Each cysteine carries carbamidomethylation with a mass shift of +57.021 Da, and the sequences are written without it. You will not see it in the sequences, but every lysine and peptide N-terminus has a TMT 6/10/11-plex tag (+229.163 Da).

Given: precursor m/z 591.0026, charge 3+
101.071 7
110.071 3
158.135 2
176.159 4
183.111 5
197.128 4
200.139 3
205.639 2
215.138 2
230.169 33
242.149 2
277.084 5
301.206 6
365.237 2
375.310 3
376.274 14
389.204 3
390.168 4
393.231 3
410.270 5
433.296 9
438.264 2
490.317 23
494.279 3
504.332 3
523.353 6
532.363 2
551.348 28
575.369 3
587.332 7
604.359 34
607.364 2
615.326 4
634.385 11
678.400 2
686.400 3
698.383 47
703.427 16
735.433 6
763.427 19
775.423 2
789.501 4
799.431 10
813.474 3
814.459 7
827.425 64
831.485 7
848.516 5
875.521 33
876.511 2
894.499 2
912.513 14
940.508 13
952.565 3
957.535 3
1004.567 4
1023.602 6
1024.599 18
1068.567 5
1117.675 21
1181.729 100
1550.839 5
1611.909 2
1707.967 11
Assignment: AHIM(ox)EIQVNGGK [0.99]
Calculated mass: 1769.9864 Da | Error: -0.2 ppm | Share of listed intensity explained: 60% | Bonds covered: 11 of 11 | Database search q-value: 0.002 | Protein match: 60S ribosomal protein L3 (NEMVEDRAFT_v1g237519, A7SU78) | Location: 178-189 | Taxon: Nematostella vectensis | Neutral mass: 1769.986 Da
Explained peaks: 376.274: y1, 433.296: y2, 490.317: y3, 604.359: y4, 703.427: y5, 831.485: y6, 301.206: b1, 438.264: b2, 551.348: b3, 698.383: b4, 827.425: b5, 940.508: b6, 1068.567: b7, 587.332: y4-NH3, 686.400: y5-NH3, 814.459: y6-NH3, 634.385: b4-CH4SO, 763.427: b5-CH4SO, 876.511: b6-CH4SO, 1004.567: b7-CH4SO, 410.270: a2, 523.353: a3, 799.431: a5, 912.513: a6, 242.149: int IQ, 277.084: int M(ox)E, 390.168: int IM(ox)E, 101.071: Imm-Q, 110.071: Imm-H, 230.169: tag ion

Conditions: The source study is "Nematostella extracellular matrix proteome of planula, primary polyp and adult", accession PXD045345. The specimen is from Nematostella vectensis. The sample: material: decellularized mesoglea (extracellular matrix). Enzyme used for proteolysis: trypsin. The instrument was Q Exactive.